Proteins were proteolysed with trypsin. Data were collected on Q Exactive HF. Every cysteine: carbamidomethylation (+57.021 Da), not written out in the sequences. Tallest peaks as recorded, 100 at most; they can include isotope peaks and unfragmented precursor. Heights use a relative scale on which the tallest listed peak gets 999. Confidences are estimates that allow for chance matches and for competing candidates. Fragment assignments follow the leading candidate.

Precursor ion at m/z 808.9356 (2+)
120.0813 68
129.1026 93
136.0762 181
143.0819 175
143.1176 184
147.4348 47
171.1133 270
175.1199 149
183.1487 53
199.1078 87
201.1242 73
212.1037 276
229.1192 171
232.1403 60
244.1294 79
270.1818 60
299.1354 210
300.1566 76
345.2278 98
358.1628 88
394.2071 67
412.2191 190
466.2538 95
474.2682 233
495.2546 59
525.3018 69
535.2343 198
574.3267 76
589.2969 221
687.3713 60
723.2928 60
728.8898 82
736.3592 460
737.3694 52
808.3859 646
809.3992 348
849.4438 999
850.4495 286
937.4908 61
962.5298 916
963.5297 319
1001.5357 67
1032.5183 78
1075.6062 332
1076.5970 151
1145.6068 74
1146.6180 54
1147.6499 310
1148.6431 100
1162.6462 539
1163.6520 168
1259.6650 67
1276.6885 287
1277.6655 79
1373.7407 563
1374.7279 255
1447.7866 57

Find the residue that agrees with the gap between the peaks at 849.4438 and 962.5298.
Here the gap is 113.0860, a match for leucine or isoleucine (L/I) with its residue mass of 113.0841.

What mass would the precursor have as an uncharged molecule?
It comes to 1615.857 Da, via (m/z − 1.00728) × 2.

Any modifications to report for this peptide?
No.

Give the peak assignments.
175.1199 (y1 +R) | 232.1403 (y2 +G) | 345.2278 (y3 +L) | 474.2682 (y4 +E) | 589.2969 (y5 +D) | 736.3592 (y6 +F) | 849.4438 (y7 +L) | 962.5298 (y8 +I) | 1075.6062 (y9 +L) | 1162.6462 (y10 +S) | 1276.6885 (y11 +N) | 1373.7407 (y12 +P) | 687.3713 (y12^2) | 143.0819 (b2 +AA) | 244.1294 (b3 +T) | 1145.6068 (y10-NH3) | 1259.6650 (y11-NH3) | 728.8898 (y13-H2O^2) | 143.1176 (internal LG-CO) | 171.1133 (internal LG) | 199.1078 (internal TP) | 201.1242 (internal SL) | 212.1037 (internal PN) | 299.1354 (internal PNS) | 300.1566 (internal ELG) | 358.1628 (internal DEL) | 412.2191 (internal PNSL) | 525.3018 (internal PNSLI) | 120.0813 (immonium F) | 737.3694 (y6 M+1) | 850.4495 (y7 M+1) | 963.5297 (y8 M+1) | 1146.6180 (y10-NH3 M+1) | 1163.6520 (y10 M+1)

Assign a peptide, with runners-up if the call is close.
AATPNSLILFDELGR (confidence 0.99)

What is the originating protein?
DNA mismatch repair protein MutS (mutS, Q8DRW8), residues 671 to 685.

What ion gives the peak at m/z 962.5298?
m/z 962.5298 = y8; the last 8 residues (ILFDELGR), charge 1+.

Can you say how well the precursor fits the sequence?
Referenced to the computed m/z of 808.9358, the error is -0.2 ppm.

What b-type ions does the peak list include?
b2 and b3.